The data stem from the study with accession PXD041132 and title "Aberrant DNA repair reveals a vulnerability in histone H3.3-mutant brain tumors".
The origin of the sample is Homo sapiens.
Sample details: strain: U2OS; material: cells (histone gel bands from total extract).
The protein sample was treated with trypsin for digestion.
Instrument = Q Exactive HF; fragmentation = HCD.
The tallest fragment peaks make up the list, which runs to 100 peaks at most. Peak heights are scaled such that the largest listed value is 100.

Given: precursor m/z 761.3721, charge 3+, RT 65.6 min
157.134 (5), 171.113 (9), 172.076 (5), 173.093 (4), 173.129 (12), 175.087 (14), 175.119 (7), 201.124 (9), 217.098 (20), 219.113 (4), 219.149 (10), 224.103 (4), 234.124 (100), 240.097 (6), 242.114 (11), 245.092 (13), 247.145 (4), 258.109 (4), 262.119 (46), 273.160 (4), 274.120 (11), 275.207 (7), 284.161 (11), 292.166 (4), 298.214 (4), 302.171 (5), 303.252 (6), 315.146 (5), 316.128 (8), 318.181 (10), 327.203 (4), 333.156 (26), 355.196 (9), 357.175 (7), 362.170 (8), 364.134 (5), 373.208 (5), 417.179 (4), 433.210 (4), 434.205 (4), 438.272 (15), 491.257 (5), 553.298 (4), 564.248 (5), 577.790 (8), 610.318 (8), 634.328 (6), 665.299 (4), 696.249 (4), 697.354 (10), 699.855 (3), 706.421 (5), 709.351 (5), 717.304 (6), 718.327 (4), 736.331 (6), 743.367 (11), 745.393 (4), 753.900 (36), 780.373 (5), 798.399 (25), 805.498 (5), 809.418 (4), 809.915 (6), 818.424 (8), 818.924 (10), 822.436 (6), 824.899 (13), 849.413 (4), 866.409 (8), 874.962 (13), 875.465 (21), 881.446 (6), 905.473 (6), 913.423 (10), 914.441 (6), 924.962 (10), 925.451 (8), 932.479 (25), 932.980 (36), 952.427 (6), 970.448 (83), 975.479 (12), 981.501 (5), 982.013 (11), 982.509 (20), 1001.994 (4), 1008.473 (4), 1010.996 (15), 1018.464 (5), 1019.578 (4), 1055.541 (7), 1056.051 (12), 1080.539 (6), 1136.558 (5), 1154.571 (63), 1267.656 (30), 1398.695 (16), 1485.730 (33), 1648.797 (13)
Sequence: NFATSLYSMIK[+56.0262]GDTSGDYKK
Match probability: 90%
Monoisotopic mass: 2281.0936 Da
Precursor mass error: +0.4 ppm
Share of listed intensity explained: 59%
Bond coverage: 17 of 19
Observed mass: 2281.094 Da
Stretches of unproven order: N1-F2
Explained peaks: 173.093: internal-AT, 173.129: internal-SL-28, 201.124: internal-SL, 219.113: internal-FA, 234.124: a2, 245.092: b2-17, 262.119: b2, 275.207: y2, 284.161: internal-TSL-18, 292.166: internal-YK, 298.214: internal-IK[+56.0262], 302.171: internal-TSL, 315.146: b3-18, 316.128: b3-17, 333.156: b3, 357.175: internal-K[+56.0262]GD, 373.208: internal-ATSL, 417.179: b4-17, 434.205: b4, 438.272: y3, 553.298: y4, 577.790: y10(2+), 610.318: y5, 634.328: b6, 697.354: y6, 699.855: y12(2+), 743.367: y13(2+), 798.399: y7, 824.899: y14(2+), 866.409: b8-18, 881.446: y15(2+), 913.423: y8, 924.962: y16(2+), 952.427: y9-18, 970.448: y9, 975.479: y17(2+), 1001.994: y18-18(2+), 1010.996: y18(2+), 1136.558: y10-18, 1154.571: y10, 1267.656: y11, 1398.695: y12, 1485.730: y13, 1648.797: y14